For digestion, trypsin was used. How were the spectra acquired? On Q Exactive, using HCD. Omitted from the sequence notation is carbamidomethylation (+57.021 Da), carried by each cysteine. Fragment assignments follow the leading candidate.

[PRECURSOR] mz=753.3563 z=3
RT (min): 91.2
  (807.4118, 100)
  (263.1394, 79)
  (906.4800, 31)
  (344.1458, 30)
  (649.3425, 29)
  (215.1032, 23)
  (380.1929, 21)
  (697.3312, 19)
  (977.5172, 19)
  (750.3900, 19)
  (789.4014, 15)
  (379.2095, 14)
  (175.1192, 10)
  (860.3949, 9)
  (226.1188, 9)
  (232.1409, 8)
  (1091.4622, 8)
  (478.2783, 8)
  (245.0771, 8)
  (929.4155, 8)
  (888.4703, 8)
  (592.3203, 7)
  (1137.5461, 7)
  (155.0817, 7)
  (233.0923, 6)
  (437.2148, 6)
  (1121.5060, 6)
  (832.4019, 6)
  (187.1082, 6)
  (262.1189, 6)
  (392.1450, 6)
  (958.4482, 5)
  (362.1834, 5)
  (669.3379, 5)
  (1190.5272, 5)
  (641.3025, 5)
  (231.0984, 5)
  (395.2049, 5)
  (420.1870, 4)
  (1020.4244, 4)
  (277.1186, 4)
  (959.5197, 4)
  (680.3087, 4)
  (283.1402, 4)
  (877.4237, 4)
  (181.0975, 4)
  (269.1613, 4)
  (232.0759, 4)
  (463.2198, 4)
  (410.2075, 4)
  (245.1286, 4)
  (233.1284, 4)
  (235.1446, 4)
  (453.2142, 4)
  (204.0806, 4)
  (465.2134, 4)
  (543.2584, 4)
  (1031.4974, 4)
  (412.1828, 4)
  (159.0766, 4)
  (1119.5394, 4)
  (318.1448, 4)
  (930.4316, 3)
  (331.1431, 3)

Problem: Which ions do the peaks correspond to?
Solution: int. PG 155.0817 | int. GT 159.0766 | y1 175.1192 | int. CA-CO 204.0806 | int. PQ 226.1188 | int. CA 232.0759 | y2 232.1409 | int. FP 245.1286 | b3 262.1189 | int. GPQ 283.1402 | int. GPY 318.1448 | int. CAV 331.1431 | y3-NH3 362.1834 | y3 379.2095 | int. PGPQ 380.1929 | y8-H2O²⁺ 395.2049 | int. PGPQG 437.2148 | y4 478.2783 | int. PQGPY 543.2584 | y5 592.3203 | b7 641.3025 | y6 649.3425 | y7 750.3900 | y8-H2O 789.4014 | y8 807.4118 | y9-H2O 888.4703 | y9 906.4800 | b10 958.4482 | y10 977.5172 | y11-H2O 1119.5394 | b11 1121.5060 | y11 1137.5461

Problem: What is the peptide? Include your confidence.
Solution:
1. GGFPGPQGPYYCAVGTGNVFGR | 0.99